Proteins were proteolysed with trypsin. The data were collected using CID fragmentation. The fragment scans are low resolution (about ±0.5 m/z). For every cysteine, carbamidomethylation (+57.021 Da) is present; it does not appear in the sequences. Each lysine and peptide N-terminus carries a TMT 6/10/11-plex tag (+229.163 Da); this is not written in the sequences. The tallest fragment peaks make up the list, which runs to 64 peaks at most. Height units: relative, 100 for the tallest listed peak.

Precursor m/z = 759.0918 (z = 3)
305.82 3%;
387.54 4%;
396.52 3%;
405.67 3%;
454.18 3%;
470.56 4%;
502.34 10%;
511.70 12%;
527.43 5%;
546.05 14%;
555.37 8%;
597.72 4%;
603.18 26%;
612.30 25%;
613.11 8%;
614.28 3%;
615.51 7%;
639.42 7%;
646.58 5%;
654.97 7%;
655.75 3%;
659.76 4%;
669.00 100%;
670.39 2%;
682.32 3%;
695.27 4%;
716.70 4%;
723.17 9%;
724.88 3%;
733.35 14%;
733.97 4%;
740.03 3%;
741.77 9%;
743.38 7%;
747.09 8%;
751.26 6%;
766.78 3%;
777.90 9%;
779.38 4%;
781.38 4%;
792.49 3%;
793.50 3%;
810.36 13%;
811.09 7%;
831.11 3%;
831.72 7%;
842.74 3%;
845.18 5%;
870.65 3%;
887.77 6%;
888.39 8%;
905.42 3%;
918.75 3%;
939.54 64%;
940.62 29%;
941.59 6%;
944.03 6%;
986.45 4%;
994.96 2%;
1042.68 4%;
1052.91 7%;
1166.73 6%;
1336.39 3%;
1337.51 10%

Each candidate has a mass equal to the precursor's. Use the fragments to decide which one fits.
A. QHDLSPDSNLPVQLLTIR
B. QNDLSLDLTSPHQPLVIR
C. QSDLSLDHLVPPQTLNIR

Result: A, QHDLSPDSNLPVQLLTIR. Matches among the b and y ions: 24 for A, 5 for B and 4 for C.

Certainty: high, 99%
Assigned peaks:
502.34	y4
511.70	b7^2+
555.37	b8^2+
603.18	b9-H2O^2+
612.30	b9^2+
615.51	y5
669.00	b10^2+
723.17	b4
733.35	y13^2+
743.38	y6
810.36	b5
831.11	b13^2+
939.54	y8
940.62	y8 M+1
944.03	b15^2+
1166.73	y10